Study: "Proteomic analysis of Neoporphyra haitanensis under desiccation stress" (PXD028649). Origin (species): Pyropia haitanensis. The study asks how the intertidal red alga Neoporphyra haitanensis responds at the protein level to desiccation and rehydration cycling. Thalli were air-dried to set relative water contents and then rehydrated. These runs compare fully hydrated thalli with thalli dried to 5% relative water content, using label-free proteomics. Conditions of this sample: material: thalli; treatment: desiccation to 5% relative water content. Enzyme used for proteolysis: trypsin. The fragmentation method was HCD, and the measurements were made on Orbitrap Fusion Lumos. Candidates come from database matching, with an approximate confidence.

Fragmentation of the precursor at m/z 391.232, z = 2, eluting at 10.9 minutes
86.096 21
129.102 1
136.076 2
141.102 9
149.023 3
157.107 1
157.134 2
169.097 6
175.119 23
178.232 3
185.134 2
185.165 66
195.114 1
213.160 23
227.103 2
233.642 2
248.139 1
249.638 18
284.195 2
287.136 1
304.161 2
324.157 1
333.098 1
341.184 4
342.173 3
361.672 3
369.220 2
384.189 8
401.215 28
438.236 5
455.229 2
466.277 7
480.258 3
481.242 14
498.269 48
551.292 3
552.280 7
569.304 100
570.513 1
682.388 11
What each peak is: {"y1": 175.119, "y2": 304.161, "y3": 401.215, "y4": 498.269, "y4^2+": 249.638, "y5": 569.304, "y6": 682.388, "b2": 213.160, "b3": 284.195, "y1-H2O": 157.107, "y2-NH3": 287.136, "y3-NH3": 384.189, "y4-H2O": 480.258, "y4-NH3": 481.242, "y5-H2O": 551.292, "y5-NH3": 552.280, "a2": 185.165, "int. AP-CO": 141.102, "int. AP": 169.097, "int. PP": 195.114, "int. PE": 227.103, "int. PPE": 324.157, "imm(L/I)": 86.096}
Call: VIAPPER
Probability correct: 99%
Close rivals: n/a
Monoisotopic mass: 780.4494 Da | Cleavages seen: 6 of 6 | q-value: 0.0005 | Order not fixed by the main ion series: none